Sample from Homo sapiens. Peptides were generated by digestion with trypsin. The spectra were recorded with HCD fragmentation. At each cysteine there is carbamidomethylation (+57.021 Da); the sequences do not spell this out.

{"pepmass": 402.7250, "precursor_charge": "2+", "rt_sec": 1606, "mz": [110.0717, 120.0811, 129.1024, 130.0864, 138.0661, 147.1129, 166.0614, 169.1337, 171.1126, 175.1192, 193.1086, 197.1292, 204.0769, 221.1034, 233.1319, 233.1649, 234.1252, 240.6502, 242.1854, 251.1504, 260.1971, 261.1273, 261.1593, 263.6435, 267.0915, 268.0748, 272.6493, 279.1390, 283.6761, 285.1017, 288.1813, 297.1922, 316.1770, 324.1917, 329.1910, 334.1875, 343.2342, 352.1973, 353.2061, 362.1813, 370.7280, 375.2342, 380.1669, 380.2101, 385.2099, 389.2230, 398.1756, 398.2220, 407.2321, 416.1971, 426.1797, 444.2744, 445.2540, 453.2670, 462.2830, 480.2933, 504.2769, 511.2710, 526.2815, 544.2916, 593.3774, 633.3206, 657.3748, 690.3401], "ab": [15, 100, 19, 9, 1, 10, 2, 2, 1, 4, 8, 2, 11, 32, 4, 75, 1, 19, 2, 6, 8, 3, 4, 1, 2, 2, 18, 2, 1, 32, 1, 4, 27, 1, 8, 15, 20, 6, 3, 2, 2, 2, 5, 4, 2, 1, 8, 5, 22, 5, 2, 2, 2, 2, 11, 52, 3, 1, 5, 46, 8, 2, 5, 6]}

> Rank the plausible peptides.
FIHM(ox)LK
Confidence in the match: secure

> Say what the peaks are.
Imm-F 120.08
a2 233.16
y4-CH4SO 480.29
y4 544.29
int. HM(ox) 285.10
y3 407.23
y3-CH4SO 343.23
y4-CH4SO 2+ 240.65
y1-H2O 129.10
y4 2+ 272.65
Imm-H 110.07
y1 147.11
y1-NH3 130.09
y5-CH4SO 593.38
y2 260.20
y5 2+ 329.19
int. IH 251.15
b3 398.22
y4-H2O 526.28
y5 657.37
int. M(ox)L-CO 233.13
y5-CH4SO 2+ 297.19
b2 261.16
b3-H2O 380.21
int. M(ox)L 261.13
y2-H2O 242.19
parent-CH4SO 2+ 370.73
int. IHM(ox)L 511.27
y3-H2O 389.22

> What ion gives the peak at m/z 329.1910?
Peak at m/z 329.1910, assigned y5 2+: the last 5 residues (IHMLK), charge 2+.

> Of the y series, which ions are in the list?
y1, y2, y3, y4 and y5.

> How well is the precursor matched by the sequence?
With a calculated m/z of 402.7255, the error comes to -1.2 ppm.

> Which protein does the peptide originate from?
Synaptotagmin-11 (SYT11, Q9BT88), residues 55 to 60.